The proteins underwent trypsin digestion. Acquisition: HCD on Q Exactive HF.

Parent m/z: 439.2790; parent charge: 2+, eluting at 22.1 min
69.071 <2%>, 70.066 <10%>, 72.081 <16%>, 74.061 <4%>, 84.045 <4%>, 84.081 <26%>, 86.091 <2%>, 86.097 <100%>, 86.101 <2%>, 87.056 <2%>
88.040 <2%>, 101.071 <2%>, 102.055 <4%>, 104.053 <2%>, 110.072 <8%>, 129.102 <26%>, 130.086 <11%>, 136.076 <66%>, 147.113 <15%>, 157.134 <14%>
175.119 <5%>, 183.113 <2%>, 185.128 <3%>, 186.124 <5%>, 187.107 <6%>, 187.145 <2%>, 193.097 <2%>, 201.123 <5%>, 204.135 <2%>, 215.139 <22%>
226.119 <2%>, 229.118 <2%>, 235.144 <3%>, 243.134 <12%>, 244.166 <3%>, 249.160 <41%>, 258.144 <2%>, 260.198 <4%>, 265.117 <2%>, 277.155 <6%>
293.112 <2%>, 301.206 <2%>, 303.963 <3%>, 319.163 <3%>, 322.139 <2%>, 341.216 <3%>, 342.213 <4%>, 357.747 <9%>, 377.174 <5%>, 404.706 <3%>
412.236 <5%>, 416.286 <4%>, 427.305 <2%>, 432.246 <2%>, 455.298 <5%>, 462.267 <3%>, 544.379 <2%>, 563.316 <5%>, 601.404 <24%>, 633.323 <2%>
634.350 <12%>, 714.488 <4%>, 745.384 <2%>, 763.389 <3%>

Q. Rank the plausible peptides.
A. YLGKGVLK
Confidence: 0.99

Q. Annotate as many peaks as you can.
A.
72.081 → immonium V
84.081 → immonium K-NH3
86.097 → immonium L/I
129.102 → y1-H2O
130.086 → y1-NH3
136.076 → immonium Y
147.113 → y1
186.124 → int(GK)
249.160 → a2
260.198 → y2
277.155 → b2
301.206 → y6++
342.213 → int(GKGV)
357.747 → y7++
416.286 → y4
462.267 → b4
544.379 → y5
601.404 → y6
714.488 → y7